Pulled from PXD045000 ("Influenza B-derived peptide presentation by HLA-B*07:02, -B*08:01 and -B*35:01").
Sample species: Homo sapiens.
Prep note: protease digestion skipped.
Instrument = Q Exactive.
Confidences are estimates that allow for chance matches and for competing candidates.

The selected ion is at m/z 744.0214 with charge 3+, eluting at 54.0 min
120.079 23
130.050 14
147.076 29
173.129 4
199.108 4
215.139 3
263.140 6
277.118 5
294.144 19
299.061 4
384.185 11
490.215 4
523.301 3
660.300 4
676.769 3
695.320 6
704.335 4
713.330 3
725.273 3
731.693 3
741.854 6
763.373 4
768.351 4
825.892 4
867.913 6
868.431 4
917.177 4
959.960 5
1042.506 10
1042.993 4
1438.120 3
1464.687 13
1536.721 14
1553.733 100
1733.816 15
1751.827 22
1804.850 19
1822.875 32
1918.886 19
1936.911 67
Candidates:
* EIDDHDAVLRFNGAPTANFQ, 90%
Modifications: none
Elemental formula: C97H144N28O33
Monoisotopic mass: 2229.0451 Da
Precursor error: -1.2 ppm
Share of listed intensity explained: 89%
Bonds covered: 9 of 19
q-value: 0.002
Protein match: Beta-galactoside alpha-2,6-sialyltransferase 1 (ST6GAL1, P15907)
Measured neutral mass: 2229.042 Da
Order not shown by the fragments: E1-D6, A7-N12
What each peak is: y1 at 147.08, y2 at 294.14, b6 at 725.27, b12++ at 713.33, b13++ at 741.85, b14 at 1553.73, b15++ at 825.89, b16 at 1751.83, b17 at 1822.88, b18 at 1936.91, b19++ at 1042.51, y1-NH3 at 130.05, y2-NH3 at 277.12, y6-NH3 at 660.30, b12-H2O++ at 704.34, b13-H2O at 1464.69, b14-NH3 at 1536.72, b14-H2O++ at 768.35, b16-H2O at 1733.82, b16-NH3++ at 867.91, b17-H2O at 1804.85, b18-H2O at 1918.89, b18-H2O++ at 959.96, a2 at 215.14, internal PT at 199.11, internal PTAN at 384.19, imm. F at 120.08